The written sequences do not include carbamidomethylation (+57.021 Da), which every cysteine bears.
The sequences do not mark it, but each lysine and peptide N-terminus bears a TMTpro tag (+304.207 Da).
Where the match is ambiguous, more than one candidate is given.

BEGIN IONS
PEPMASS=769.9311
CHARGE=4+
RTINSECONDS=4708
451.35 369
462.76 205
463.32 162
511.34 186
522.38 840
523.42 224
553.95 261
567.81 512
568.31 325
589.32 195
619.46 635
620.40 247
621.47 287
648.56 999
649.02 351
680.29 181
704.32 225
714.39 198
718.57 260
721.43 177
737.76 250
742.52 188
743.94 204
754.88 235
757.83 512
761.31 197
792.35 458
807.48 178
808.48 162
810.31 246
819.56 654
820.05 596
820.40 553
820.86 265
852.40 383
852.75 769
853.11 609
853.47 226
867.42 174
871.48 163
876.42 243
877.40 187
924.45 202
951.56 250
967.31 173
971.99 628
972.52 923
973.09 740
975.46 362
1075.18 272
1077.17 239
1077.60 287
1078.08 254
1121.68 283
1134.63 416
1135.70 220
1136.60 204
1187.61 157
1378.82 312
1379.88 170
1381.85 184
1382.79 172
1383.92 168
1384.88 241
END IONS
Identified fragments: 451.35 -> y1; 522.38 -> y2; 621.47 -> y3; 807.48 -> y4; 742.52 -> y7 2+; 972.52 -> y11 2+; 648.56 -> y11 3+; 1077.60 -> y13 2+; 718.57 -> y13 3+; 737.76 -> y14 3+; 1187.61 -> y15 2+; 704.32 -> b3; 867.42 -> b4; 924.45 -> b5; 462.76 -> b5 2+; 511.34 -> b6 2+; 1134.63 -> b7; 567.81 -> b7 2+; 757.83 -> b14 3+; 819.56 -> b15 3+; 852.75 -> b16 3+; 876.42 -> b17 3+; 680.29 -> b9 2+ or y12-H2O 3+; 523.42 -> y2 M+1
Sequence: HYVYGPLPQSFDKEWVAK (confidence 0.99)
Modified residues: only the fixed ones
Calculated mass: 3075.7004 Da
Error: -1.6 ppm
Backbone bonds with an ion: 10 of 17
Protein's organism: Homo sapiens
Precursor neutral mass: 3075.695 Da

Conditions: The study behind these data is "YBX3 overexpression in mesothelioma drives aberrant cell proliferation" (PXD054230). The sample material stems from Homo sapiens. The study examines changes in RNA-binding proteins in malignant pleural mesothelioma using orthogonal organic phase separation (OOPS). Interfaces (RNA-bound proteins) and inputs (total proteome) of three patient-derived mesothelioma cell lines and healthy primary control cells grown under standard conditions were TMT-multiplexed and analysed, with each deposited result covering all cell lines. Sample details: material: cultured cells; mixed conditions: mesothelioma patient-derived cell lines 7T, 8T, 13T and healthy primary control cells. Protease for the digest: trypsin. Instrument: Orbitrap Fusion Lumos; fragmentation: CID. Expect fragment mass errors of up to 0.5 m/z.